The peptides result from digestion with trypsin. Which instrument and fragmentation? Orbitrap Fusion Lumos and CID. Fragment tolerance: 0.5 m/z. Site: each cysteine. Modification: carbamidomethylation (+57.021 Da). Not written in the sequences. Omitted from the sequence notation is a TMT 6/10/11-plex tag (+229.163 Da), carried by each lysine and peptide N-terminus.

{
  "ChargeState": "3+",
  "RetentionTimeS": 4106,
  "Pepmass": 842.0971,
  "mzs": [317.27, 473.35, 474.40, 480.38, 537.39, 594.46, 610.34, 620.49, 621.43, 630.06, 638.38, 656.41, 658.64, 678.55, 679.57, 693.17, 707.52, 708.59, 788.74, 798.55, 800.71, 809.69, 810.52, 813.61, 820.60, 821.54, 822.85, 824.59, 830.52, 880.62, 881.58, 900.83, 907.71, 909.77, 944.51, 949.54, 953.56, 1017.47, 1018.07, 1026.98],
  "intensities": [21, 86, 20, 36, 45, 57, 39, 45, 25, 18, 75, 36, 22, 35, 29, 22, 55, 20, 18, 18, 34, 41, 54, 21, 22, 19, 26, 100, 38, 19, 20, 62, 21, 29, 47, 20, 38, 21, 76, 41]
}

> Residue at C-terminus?
Lysine (K).

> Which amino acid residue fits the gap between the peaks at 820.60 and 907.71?
The interval measures 87.11 and matches serine (S), residue mass 87.03.

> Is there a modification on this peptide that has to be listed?
Negative.

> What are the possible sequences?
SEPQYDHTAGSSQSLSFPK
How sure: 99%

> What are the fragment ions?
317.27 b(1)
473.35 y(2)
474.40 y(2) iso1
594.46 b(8)^2
620.49 y(3)
630.06 b(9)^2
658.64 b(10)^2
693.17 b(11)-H2O^2
707.52 y(4)
708.59 y(4) iso1
788.74 y(13)^2
809.69 b(13)^2
820.60 y(5)
907.71 y(6)
909.77 b(15)^2
949.54 b(6)
1017.47 b(17)-H2O^2 or y(7)-H2O